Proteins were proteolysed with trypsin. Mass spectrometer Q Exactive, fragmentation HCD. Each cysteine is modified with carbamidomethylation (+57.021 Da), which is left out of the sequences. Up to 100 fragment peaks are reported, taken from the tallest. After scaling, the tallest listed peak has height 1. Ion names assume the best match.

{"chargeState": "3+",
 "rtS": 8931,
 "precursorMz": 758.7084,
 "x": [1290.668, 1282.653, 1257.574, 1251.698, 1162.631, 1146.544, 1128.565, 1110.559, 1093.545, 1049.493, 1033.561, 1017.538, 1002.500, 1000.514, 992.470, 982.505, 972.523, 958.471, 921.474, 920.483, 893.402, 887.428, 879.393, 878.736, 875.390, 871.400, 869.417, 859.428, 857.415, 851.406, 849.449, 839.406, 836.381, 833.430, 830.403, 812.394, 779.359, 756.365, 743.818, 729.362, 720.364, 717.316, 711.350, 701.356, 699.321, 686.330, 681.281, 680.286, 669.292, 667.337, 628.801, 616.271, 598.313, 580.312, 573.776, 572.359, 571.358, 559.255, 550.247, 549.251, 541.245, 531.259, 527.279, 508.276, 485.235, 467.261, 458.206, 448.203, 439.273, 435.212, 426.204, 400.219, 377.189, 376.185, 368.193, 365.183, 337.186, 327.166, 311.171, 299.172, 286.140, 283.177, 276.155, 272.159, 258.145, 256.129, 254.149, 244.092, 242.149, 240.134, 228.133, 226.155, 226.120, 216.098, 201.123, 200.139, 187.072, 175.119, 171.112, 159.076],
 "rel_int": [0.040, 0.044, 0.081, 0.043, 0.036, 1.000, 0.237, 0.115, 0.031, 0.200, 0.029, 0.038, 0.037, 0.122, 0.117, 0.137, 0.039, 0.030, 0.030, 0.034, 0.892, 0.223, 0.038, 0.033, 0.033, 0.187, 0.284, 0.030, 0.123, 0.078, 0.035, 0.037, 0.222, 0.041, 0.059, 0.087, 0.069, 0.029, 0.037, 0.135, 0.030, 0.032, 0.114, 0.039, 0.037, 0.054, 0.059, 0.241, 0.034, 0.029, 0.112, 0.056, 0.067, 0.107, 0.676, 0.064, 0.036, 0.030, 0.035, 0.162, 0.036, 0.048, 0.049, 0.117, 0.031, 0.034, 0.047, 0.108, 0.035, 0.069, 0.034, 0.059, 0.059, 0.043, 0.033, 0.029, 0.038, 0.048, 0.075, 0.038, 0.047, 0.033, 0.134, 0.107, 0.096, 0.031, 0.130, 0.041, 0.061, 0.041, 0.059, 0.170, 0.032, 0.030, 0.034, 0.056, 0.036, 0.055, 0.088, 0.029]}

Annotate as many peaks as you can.
276.16 -> y(2) +EK; 448.20 -> y(4) +GD; 549.25 -> y(5) +T; 680.29 -> y(6) +M; 779.36 -> y(7) +V; 836.38 -> y(8) +G; 893.40 -> y(9) +G; 992.47 -> y(10) +V; 1049.49 -> y(11) +G; 1146.54 -> y(12) +P; 573.78 -> y(12)++; 171.11 -> b(2) +LG; 272.16 -> b(3) +T; 527.28 -> b(6) +PSA; 598.31 -> b(7) +A; 729.36 -> b(8) +M; 830.40 -> b(9) +T; 887.43 -> b(10) +G; 1000.51 -> b(11) +I; 1128.57 -> b(12) +Q; 1282.65 -> b(14) +PG; 258.15 -> y(2)-H2O; 875.39 -> y(9)-H2O; 1257.57 -> y(13)-NH3; 628.80 -> y(13)-H2O++; 254.15 -> b(3)-H2O; 580.31 -> b(7)-H2O; 711.35 -> b(8)-H2O; 812.39 -> b(9)-H2O; 869.42 -> b(10)-H2O; 982.51 -> b(11)-H2O; 1110.56 -> b(12)-H2O; 859.43 -> a(10); 972.52 -> a(11); 159.08 -> int. GT; 226.12 -> int. QP; 242.15 -> int. IQ; 256.13 -> int. GTP; 286.14 -> int. TPS; 299.17 -> int. GIQ; 311.17 -> int. PGVG; 327.17 -> int. PSAA; 368.19 -> int. PGVGG; 400.22 -> int. TGIQ; 458.21 -> int. PSAAM; 467.26 -> int. PGVGGV; 559.26 -> int. PSAAMT

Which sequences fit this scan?
- LGTPSAAMTGIQPGVGGVMTGDEK - firm

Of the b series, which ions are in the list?
b2, b3, b6, b7, b8, b9, b10, b11, b12 and b14.

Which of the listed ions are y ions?
y2, y4, y5, y6, y7, y8, y9, y10, y11 and y12.

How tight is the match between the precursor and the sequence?
Theoretical m/z = 758.7083, thus error = +0.1 ppm.